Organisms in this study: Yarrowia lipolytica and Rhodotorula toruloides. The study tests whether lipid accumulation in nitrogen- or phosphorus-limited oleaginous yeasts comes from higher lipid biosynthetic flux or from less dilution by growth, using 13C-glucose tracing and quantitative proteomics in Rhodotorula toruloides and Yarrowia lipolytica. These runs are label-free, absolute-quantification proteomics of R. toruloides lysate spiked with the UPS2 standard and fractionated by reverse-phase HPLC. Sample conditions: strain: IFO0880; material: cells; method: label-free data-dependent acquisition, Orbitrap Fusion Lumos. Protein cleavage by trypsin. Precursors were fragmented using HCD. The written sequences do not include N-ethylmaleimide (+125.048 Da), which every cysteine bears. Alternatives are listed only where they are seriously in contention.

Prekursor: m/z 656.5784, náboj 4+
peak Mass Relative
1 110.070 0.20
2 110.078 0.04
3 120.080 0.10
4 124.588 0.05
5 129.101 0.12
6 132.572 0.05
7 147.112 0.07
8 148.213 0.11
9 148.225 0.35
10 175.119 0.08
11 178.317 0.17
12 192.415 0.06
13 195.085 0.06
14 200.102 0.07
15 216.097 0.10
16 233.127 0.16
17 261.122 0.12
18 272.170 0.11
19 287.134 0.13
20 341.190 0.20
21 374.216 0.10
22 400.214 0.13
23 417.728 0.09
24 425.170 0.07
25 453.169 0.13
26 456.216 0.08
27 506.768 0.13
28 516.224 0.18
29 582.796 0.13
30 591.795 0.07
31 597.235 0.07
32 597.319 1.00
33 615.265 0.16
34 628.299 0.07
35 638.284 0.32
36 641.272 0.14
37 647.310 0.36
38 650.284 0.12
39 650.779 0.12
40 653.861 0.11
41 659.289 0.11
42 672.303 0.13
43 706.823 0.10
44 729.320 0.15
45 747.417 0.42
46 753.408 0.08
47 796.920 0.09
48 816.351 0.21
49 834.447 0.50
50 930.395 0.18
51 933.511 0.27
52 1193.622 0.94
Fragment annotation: {"110.07": "H immonium", "175.12": "y1", "200.10": "internal GAA", "216.10": "internal NT", "233.13": "internal PY-CO", "261.12": "internal PY", "272.17": "y2", "287.13": "internal SGAA", "374.22": "y6(2+)", "417.73": "y7(2+)", "516.22": "b12(2+)", "597.32": "y10(2+)", "615.27": "b15-NH3(2+)", "650.28": "b16-H2O(2+)", "650.78": "b16-NH3(2+)", "653.86": "y11(2+)", "659.29": "b16(2+)", "672.30": "b8", "706.82": "b17-H2O(2+)", "729.32": "b9", "747.42": "y6", "753.41": "y14(2+)", "796.92": "y15(2+)", "816.35": "b10", "834.45": "y7", "930.40": "b11", "933.51": "y8", "1193.62": "y10"}
Match: ARGEGSGGGSNTSGAAIPYVSPLQHPR [very strong]
Elemental formula: C110H175N37O38 | Calculated monoisotopic mass: 2622.2899 Da | Mass error: -2.0 ppm | Cleavages seen: 13 of 26 | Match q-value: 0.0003 | Source protein: Rhomboid-type serine protease (FGENESH: predicted gene_8.214, A0A0K3CHS6) | Residues whose order the peaks leave open: A1-G8, G14-A16, P18-Y19, P22-H25